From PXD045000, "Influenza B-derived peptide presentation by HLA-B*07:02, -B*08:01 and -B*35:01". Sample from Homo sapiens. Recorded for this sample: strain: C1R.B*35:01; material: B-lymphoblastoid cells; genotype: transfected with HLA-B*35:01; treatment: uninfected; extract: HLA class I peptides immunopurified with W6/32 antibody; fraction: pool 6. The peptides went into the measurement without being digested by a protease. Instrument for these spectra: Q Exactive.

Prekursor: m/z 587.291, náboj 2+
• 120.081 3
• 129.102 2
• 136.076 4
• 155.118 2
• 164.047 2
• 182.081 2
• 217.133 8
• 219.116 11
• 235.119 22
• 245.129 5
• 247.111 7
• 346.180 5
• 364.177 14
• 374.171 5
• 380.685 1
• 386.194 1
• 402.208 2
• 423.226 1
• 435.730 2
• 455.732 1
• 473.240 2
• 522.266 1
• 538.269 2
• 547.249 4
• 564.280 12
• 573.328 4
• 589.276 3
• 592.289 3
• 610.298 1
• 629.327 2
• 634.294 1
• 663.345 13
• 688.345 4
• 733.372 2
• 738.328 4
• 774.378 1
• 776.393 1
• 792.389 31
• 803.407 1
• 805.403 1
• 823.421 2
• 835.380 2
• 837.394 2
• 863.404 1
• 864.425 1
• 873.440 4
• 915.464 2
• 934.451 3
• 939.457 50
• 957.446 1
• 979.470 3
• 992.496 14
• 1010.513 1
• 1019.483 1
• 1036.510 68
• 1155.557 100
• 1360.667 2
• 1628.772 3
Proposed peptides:
#1 HPFEVPREY | 0.99
Matched intensity: 60%
Protein's organism: Homo sapiens
Neutral mass: 1172.567 Da
Annotation:
1036.510,y8
939.457,y7
792.389,y6
235.119,b2
992.496,b8
364.177,b3-18
663.345,y5
564.280,y4
217.133,int(PF-28)
247.111,b4-18^2
374.171,int(PFE)
245.129,int(PF)
136.076,imm Y
547.249,y4-17
120.081,imm F
592.289,b5-18
473.240,int(PFEV)
182.081,y1
774.378,y6-18
423.226,b7-18^2
610.298,b5
1019.483,y8-17